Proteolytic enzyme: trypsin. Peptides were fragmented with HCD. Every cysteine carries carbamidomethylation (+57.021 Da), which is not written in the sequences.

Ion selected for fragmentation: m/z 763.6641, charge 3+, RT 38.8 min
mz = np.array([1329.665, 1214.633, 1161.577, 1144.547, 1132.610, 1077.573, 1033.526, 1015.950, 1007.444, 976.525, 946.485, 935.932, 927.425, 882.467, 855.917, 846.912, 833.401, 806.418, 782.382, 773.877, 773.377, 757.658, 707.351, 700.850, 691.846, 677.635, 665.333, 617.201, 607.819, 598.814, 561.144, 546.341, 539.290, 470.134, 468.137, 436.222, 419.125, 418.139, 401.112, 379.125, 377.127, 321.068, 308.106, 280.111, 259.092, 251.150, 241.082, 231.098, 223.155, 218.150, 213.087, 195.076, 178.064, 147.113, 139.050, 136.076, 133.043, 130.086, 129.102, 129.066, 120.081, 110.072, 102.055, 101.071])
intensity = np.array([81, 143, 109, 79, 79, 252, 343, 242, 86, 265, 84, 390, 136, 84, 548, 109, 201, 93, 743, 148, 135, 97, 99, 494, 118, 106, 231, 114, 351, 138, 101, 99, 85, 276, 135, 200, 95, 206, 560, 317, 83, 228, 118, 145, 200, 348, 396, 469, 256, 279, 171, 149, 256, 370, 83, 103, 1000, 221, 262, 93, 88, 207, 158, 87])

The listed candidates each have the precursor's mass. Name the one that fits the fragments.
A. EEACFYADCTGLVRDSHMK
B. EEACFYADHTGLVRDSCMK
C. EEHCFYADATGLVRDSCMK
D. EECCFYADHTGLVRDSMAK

D, i.e. EECCFYADHTGLVRDSMAK.

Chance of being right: 99%
Matched peaks:
- 147.113: y1
- 218.150: y2
- 436.222: y4
- 707.351: y6
- 806.418: y7
- 976.525: y9
- 1077.573: y10
- 539.290: y10²⁺
- 1214.633: y11
- 607.819: y11²⁺
- 1329.665: y12
- 665.333: y12²⁺
- 700.850: y13²⁺
- 782.382: y14²⁺
- 855.917: y15²⁺
- 935.932: y16²⁺
- 1015.950: y17²⁺
- 677.635: y17³⁺
- 259.092: b2
- 419.125: b3
- 129.102: y1-H2O
- 130.086: y1-NH3
- 598.814: y11-H2O²⁺
- 691.846: y13-H2O²⁺
- 773.377: y14-H2O²⁺
- 773.877: y14-NH3²⁺
- 846.912: y15-H2O²⁺
- 927.425: y16-NH3²⁺
- 241.082: b2-H2O
- 401.112: b3-H2O
- 561.144: b4-H2O
- 102.055: a1
- 231.098: a2
- 757.658: parent-H2O³⁺
- 280.111: internal CF-CO
- 308.106: internal CF
- 321.068: internal CC
- 468.137: internal CCF
- 110.072: imm H
- 120.081: imm F
- 133.043: imm C(cam)
- 136.076: imm Y